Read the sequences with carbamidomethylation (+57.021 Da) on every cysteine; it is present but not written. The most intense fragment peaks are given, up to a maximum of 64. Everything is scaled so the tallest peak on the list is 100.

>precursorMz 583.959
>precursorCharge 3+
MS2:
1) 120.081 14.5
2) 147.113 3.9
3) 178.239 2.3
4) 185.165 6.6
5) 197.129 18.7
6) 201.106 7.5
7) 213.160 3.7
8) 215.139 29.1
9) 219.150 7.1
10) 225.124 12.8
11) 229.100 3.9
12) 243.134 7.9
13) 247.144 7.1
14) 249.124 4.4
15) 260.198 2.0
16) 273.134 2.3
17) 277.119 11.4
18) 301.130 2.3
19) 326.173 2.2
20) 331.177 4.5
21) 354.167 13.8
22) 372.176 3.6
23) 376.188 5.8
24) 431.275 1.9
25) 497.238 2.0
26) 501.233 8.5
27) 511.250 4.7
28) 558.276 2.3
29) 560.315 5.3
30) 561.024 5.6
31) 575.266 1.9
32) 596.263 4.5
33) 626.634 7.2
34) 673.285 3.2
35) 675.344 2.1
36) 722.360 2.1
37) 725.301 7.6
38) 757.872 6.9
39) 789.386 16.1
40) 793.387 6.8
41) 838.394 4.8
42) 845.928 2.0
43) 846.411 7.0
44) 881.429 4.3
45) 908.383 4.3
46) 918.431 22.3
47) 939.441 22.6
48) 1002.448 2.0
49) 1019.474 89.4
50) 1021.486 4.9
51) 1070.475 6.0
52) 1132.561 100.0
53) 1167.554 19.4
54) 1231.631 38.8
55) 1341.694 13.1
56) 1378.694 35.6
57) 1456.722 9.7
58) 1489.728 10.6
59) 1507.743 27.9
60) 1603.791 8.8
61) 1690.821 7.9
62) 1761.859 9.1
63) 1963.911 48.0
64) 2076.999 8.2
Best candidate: ELEFVITENDEQRK, 99%
Formula: C75H120N20O28
Monoisotopic mass: 1748.8581 Da
Bond coverage: 11 of 13
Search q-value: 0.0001
Source protein: Translin-associated protein X-like (LOC113506944, A0A7E5WZD0)
Taxon: Trichoplusia ni
Annotated peaks:
1132.561  y9
1019.474  y8
1231.631  y10
1378.694  y11
215.139  a2
1507.743  y12
918.431  y7
789.386  y6
120.081  imm. F
354.167  b3-H2O
225.124  b2-H2O
277.119  internal EF
1489.728  y12-H2O
501.233  b4-H2O
243.134  b2
219.150  internal FV-CO
247.144  internal FV
793.387  b13-H2O(2+)
185.165  internal VI-CO
376.188  internal EFV
560.315  y4
249.124  internal EF-CO
147.113  y1
213.160  internal VI
372.176  b3
558.276  y9-NH3(2+)
675.344  y5
1002.448  y8-NH3
431.275  y3

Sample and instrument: The study covers Spodoptera frugiperda and Trichoplusia ni. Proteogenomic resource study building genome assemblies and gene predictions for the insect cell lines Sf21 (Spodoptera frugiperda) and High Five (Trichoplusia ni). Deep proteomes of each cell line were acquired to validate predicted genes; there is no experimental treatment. Experimental condition: strain: High Five; material: cells; extract: tryptic peptides, high pH reversed-phase prefractionated; method: MaxQuant Andromeda peak list, HCD FTMS. Cleavage enzyme: trypsin. Note that fragments of known charge are reported as if singly charged.